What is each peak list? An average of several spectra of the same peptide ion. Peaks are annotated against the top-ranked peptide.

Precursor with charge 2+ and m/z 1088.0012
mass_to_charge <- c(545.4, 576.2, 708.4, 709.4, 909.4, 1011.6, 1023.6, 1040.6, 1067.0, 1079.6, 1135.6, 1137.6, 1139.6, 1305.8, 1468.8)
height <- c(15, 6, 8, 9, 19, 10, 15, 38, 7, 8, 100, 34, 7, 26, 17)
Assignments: 545.4 -> y5, 708.4 -> y6, 1135.6 -> y10, 1305.8 -> y12, 1468.8 -> y13, 1023.6 -> y18^2+, 1040.6 -> b9, 1137.6 -> b10, 576.2 -> b5-18, 909.4 -> b8-18
Putative IDs:
1) EGEYDIYGLPSNEYPGLMK, probability 90%
Monoisotopic mass: 2173.9878 Da | Backbone bonds with an ion: 7 of 18 | Residues whose order the peaks leave open: G2-I6, G8-L9, S11-E13, P15-K19

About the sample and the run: Source species: Danio rerio. The fragmentation method was CID. The fragment scans are low resolution (about ±0.5 m/z).